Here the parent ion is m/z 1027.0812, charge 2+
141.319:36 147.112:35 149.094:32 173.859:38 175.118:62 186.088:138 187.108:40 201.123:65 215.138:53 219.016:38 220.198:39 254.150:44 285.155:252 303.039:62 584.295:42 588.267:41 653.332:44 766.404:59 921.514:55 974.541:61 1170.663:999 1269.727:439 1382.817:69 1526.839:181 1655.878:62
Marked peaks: y1 (175.118), b2 (186.088), int(SI) (201.123), b3 (285.155), b8-H2O (766.404), y9 (974.541), y11 (1170.663), y12 (1269.727), y13 (1382.817)
Candidate: ANVLEGSIVPVLMGSNILAR
Probability: 90%
PTMs: none
Precursor error: +3.7 ppm
Explained intensity: 72%
Precursor neutral mass: 2052.148 Da

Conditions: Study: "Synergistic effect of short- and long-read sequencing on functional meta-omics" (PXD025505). Experimental condition: organism: human gut metagenome; material: feces; clinical group: healthy; extract: protein fraction from sequential DNA/RNA/protein extraction, in-gel tryptic digest. The protease here was trypsin. Mass spectrometer: Q Exactive HF.